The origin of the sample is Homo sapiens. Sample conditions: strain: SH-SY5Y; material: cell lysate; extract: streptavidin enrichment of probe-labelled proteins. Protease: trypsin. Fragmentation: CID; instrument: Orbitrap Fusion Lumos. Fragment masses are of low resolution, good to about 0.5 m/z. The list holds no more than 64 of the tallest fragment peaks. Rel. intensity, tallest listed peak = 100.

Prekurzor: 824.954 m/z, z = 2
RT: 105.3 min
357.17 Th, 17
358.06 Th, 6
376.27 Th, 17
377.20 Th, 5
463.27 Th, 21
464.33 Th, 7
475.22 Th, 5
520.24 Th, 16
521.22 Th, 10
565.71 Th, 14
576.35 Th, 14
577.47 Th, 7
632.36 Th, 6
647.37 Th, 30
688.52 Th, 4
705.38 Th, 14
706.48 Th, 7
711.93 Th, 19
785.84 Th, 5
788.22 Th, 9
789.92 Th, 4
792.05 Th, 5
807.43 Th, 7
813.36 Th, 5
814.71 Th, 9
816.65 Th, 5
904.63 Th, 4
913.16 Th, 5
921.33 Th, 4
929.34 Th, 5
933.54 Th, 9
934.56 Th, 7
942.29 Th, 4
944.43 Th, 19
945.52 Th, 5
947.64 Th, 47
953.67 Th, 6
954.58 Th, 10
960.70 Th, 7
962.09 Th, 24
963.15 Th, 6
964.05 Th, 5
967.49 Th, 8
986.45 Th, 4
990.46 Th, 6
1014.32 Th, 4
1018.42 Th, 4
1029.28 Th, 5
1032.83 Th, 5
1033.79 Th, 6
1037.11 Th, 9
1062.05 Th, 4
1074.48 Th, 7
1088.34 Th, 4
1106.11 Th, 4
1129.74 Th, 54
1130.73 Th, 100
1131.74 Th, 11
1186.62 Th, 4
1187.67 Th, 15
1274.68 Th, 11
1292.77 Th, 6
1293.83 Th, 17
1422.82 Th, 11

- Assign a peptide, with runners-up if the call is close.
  {"NIEYPVDLEISK(tmt)": 0.99}

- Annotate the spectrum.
  376.27 y1, 463.27 y2, 576.35 y3, 705.38 y4, 933.54 y6, 1129.74 y8, 1292.77 y9, 357.17 b3, 520.24 b4, 944.43 b8, 1186.62 b10, 1274.68 y9-H2O, 813.36 b7-H2O, 358.06 b3 M+1, 377.20 y1 M+1, 464.33 y2 M+1, 577.47 y3 M+1, 706.48 y4 M+1, 945.52 b8 M+1

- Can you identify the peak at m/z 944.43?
  m/z 944.43 represents b8, namely the first 8 residues (NIEYPVDL), charge 1+.

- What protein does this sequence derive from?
  Ubiquitin carboxyl-terminal hydrolase 10 (USP10, Q14694), residues 703 to 714.

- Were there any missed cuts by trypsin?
  None.

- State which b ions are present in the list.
  b3, b4, b8 and b10.